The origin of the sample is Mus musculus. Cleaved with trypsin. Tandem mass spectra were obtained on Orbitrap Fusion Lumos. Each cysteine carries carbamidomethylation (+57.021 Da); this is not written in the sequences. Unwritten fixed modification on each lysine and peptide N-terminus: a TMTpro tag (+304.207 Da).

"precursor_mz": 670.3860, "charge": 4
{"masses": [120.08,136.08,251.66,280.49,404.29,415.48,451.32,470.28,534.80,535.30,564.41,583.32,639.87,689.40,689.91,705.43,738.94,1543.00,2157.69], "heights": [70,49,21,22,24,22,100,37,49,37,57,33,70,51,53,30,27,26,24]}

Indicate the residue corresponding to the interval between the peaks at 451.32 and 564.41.
That is a gap of 113.09, so it matches leucine or isoleucine (L/I) (residue mass 113.08).

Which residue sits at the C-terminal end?
Lysine [K].

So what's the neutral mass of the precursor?
2677.515 Da, obtained as 4 × (m/z − 1.00728).

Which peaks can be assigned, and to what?
120.08 Imm-F; 136.08 Imm-Y; 404.29 b1+; 451.32 y1+; 470.28 b6++; 534.80 b7++; 564.41 y2+; 583.32 b8++; 639.87 b9++; 689.40 b10++; 689.91 b10++ isotope; 705.43 b4+; 738.94 b11++

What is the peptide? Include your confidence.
{"VVMAPHEPLVVFVDNYIK": "90%"}

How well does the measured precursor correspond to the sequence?
Calculation gives m/z 670.3863, hence an error of -0.5 ppm.

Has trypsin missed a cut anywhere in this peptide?
None.

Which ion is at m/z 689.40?
m/z 689.40 = b10++; the first 10 residues (VVMAPHEPLV), charge 2+.